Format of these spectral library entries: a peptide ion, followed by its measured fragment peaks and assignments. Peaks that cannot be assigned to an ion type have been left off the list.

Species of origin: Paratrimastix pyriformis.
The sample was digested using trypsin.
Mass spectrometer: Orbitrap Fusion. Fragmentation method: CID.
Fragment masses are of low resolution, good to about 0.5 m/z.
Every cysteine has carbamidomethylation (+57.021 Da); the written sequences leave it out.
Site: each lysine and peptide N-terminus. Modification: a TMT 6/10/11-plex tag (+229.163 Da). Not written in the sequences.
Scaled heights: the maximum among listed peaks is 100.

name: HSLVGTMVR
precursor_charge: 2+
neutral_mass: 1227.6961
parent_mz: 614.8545
mz: [175.2, 257.2, 339.3, 367.2, 403.8, 454.2, 506.2, 539.3, 546.3, 549.3, 563.2, 567.3, 605.8, 662.3, 666.4, 723.4, 775.5, 806.5, 824.5, 862.5, 955.6, 1054.7]
intensity: [5, 4, 14, 31, 43, 17, 5, 5, 4, 6, 23, 25, 80, 26, 28, 9, 24, 11, 15, 100, 22, 37]
annotation: ["y1", "y2-17", "a1", "b1", "b6-18^2", "b2", "y4", "a3", "y5-17", "b3-18", "y5", "b3", "p-18^2", "y6", "b4", "b5", "y7", "b6-18", "b6", "y8", "b7", "b8"]
Confidence: 99%

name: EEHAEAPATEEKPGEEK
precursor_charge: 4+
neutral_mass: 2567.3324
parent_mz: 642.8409
mz: [313.4, 348.9, 413.6, 449.0, 505.2, 533.1, 558.6, 594.7, 625.2, 626.4, 634.2, 702.8, 753.4, 788.9, 825.4, 828.4, 896.3, 937.2]
intensity: [25, 17, 56, 100, 3, 15, 91, 35, 14, 6, 4, 19, 39, 59, 8, 15, 24, 10]
annotation: ["b3^2", "b4^2", "b5^2", "b6^2", "y2", "b8^2", "y11^3", "b12^3", "b3", "b3+i", "y3", "y8^2", "y9^2", "y10^2", "b5", "y11-17^2 or y11-18^2", "b6", "y13^2"]
Confidence: 99%

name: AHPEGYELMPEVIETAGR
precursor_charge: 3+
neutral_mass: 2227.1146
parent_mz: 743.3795
mz: [361.4, 404.3, 438.3, 439.2, 442.7, 486.4, 507.4, 533.2, 552.0, 564.0, 629.7, 792.2, 848.7, 896.2, 913.4, 971.5, 972.7, 1102.6, 1103.8, 1126.6, 1127.6, 1215.7, 1257.7, 1258.7]
intensity: [3, 3, 5, 1, 3, 23, 37, 4, 5, 100, 43, 6, 4, 5, 4, 54, 39, 9, 6, 2, 2, 2, 8, 7]
annotation: ["b5^2", "y4", "b2", "b2+i", "b6^2", "y9^2", "a3 or b7^2", "y5", "y10^2", "b8^2", "b9^2", "b12^2", "b13^2", "y16^2", "b14^2", "y9", "y9+i", "y10", "y10+i", "b8", "b8+i", "y11", "b9", "b9+i"]
Confidence: 99%

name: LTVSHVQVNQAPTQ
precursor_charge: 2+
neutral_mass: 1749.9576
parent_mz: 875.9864
mz: [327.2, 345.2, 416.3, 417.2, 544.2, 630.3, 668.7, 704.2, 767.4, 803.3, 866.4, 867.2, 1093.7, 1207.8, 1208.8, 1335.8, 1389.9, 1390.8, 1406.9]
intensity: [3, 33, 10, 4, 4, 5, 39, 100, 6, 28, 15, 16, 20, 7, 8, 7, 3, 4, 25]
annotation: ["y3-18", "y3", "y4", "y4+i", "y5", "b4", "b10^2", "b11^2", "b5", "b13^2", "b6", "p-18^2", "b8", "b9", "y11", "b10", "b11-17", "y13-18", "b11"]
Confidence: 99%